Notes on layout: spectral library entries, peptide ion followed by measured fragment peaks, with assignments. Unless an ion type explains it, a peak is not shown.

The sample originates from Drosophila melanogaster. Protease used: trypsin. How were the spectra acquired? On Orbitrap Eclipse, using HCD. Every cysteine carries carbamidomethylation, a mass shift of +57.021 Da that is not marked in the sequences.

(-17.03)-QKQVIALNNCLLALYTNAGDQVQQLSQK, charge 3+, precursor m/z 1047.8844
216.098 270 int TN
362.205 840 y3
467.262 414 b4
475.288 388 y4
552.353 216 a5
576.796 327 b10(2+)
580.347 614 b5
603.347 379 y5
651.385 341 b6
714.381 220 y6-NH3
731.406 588 y6
764.468 433 b7
830.475 332 y7
958.533 302 y8
1130.583 999 y10
1152.588 284 b10
1201.618 453 y11
1265.670 450 b11
1315.663 458 y12
1416.712 548 y13
1449.792 381 b13
1579.774 338 y14
Estimated confidence: 0.99

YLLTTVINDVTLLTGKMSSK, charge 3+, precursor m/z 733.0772
201.123 112 int TV
228.134 119 int IN
249.160 999 a2
277.155 648 b2
637.335 192 y6
697.371 116 y13(2+)
738.382 259 y7
753.913 170 y14(2+)
754.415 257 y14(2+) iso1
851.466 214 y8
904.491 134 y17(2+)
904.997 183 y17(2+) iso1
961.038 138 y18(2+)
964.550 221 y9
1065.597 370 y10
1279.694 143 y12
1393.738 327 y13
1506.822 152 y14
1507.824 156 y14 iso1
Estimated confidence: 0.99

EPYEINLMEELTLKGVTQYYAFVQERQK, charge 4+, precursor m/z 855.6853
200.139 290 int IN-CO
209.092 284 b2-H2O
228.134 382 int IN
265.118 257 int YE-CO
293.113 999 int YE
372.156 166 b3-H2O
406.197 149 int YEI
501.198 646 b4-H2O
688.372 337 y5
787.440 329 y6
841.410 185 b7-H2O
858.938 472 y14(2+)
892.135 161 y22(3+)
892.467 310 y22(3+) iso1
922.985 311 y15(2+)
930.149 351 y23(3+)
930.484 655 b16(2+)
934.508 525 y7
967.843 253 y24(3+)
979.529 185 y16(2+)
1005.544 571 y8
1030.051 284 y17(2+)
1030.552 409 y17(2+) iso1
1086.591 157 y18(2+)
1087.093 228 y18(2+) iso1
1151.115 155 y19(2+)
1151.612 382 y19(2+) iso1
1168.611 295 y9
1215.637 322 y20(2+)
1281.157 260 y21(2+)
1281.659 493 y21(2+) iso1
1331.674 182 y10
Estimated confidence: 0.99

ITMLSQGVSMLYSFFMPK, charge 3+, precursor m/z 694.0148
187.144 171 a2
191.085 101 int SM-CO
197.128 103 b2-H2O
215.139 161 b2
216.098 89 int SQ
219.080 106 int SM
226.155 144 y2-H2O
235.108 88 int SF
244.165 999 y2
328.169 224 b3-H2O
346.178 166 b3
375.206 309 y3
382.176 193 int SFF
459.263 100 b4
522.274 193 y4
545.240 99 int YSFF
669.342 249 y5
674.353 83 b6
713.364 90 b7-H2O
731.375 200 b7
756.374 660 y6
830.443 116 b8
899.464 284 b9-H2O
917.477 139 b9
919.437 977 y7
1030.504 94 b10-H2O
1032.519 391 y8
1163.562 122 y9
1250.592 300 y10
Estimated confidence: 0.99